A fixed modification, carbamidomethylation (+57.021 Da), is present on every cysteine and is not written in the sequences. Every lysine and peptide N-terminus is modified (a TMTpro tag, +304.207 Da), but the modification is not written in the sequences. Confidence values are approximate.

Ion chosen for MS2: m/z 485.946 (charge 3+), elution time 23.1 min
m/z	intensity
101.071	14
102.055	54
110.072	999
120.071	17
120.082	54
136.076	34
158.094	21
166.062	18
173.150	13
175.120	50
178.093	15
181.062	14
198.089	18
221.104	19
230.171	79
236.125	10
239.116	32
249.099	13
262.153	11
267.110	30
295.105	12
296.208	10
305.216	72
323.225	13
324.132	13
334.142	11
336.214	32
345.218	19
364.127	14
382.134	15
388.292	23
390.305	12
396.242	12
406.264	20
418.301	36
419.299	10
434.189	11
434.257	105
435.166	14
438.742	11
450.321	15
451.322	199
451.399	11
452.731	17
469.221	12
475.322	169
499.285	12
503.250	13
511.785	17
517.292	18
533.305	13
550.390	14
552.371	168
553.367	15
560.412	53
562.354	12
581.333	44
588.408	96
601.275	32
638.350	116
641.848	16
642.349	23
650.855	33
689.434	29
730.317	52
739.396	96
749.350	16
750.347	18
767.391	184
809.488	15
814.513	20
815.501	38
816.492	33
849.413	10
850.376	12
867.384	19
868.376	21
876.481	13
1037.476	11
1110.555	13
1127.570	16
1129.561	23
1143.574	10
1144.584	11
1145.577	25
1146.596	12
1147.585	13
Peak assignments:
451.322 → y1
552.371 → y2
689.434 → y3
345.218 → y3^2+
511.785 → y6^2+
434.257 → b1
581.333 → b2
638.350 → b3
767.391 → b4
452.731 → b5^2+
503.250 → b6^2+
336.214 → y3-H2O^2+
406.264 → a1
739.396 → a4
221.104 → internal-HT-H2O
239.116 → internal-HT
249.099 → internal-EH-H2O
267.110 → internal-EH
324.132 → internal-GEH
334.142 → internal-FGE
102.055 → imm E
110.072 → imm H
120.082 → imm F
305.216 → tag ion
Best hit: EFGEHTK
P(correct): 90%
Molecular formula: C53[13C]14H104N12[15N]4O19
Share of listed intensity explained: 62%
Backbone bonds with an ion: 6 of 6
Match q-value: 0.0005
Protein's organism: Mus musculus
Neutral mass: 1454.816 Da
Residues whose order the peaks leave open: none

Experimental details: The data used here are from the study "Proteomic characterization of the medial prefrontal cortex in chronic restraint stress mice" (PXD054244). Species of origin: Mus musculus. Sample conditions: material: medial prefrontal cortex. The sample was digested using trypsin. Acquisition was done on Orbitrap Fusion Lumos.